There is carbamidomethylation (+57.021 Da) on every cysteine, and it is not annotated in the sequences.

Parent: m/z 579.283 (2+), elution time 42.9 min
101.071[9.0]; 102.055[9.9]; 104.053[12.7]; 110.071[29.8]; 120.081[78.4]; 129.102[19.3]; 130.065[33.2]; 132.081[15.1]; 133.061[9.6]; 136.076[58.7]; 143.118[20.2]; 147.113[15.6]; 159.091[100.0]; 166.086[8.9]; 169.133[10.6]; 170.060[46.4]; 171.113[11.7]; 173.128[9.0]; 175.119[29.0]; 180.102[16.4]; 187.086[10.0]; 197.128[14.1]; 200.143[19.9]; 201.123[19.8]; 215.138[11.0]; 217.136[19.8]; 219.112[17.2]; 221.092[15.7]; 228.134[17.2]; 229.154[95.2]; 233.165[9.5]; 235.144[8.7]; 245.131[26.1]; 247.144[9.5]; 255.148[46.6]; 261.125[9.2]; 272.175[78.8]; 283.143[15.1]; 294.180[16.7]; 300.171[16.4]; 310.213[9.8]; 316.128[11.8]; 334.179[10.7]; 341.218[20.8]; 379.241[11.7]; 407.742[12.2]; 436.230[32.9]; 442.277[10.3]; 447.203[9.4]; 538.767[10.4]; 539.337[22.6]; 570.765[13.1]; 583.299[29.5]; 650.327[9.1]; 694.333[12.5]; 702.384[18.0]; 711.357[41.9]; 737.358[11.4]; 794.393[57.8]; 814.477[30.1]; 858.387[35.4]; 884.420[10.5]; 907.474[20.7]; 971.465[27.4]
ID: WLM(+15.99)QFGGFR [99%]
Modified residues: oxidation on M3
Chemical formula: C55H76N14O12S
Theoretical neutral mass: 1156.5488 Da
Intensity explained: 39%
Assignments: 101.07 -> Q immonium, 104.05 -> M immonium, 120.08 -> F immonium, 159.09 -> W immonium, 175.12 -> y1, 272.18 -> a2, 300.17 -> b2, 436.23 -> y4, 447.20 -> b3, 570.77 -> precursor-NH3²⁺, 583.30 -> y5, 694.33 -> y6-NH3, 711.36 -> y6, 794.39 -> y7-CH4SO, 858.39 -> y7, 907.47 -> y8-CH4SO

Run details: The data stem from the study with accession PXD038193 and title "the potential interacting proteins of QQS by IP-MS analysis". Source species: Arabidopsis thaliana. Experimental condition: material: anthers; time: flower stage 12-15; genotype: QQS overexpression (35S:QQS-GFP); extract: anti-GFP immunoprecipitation. Proteolysis was carried out with trypsin. Acquisition details: instrument LTQ, fragmentation HCD.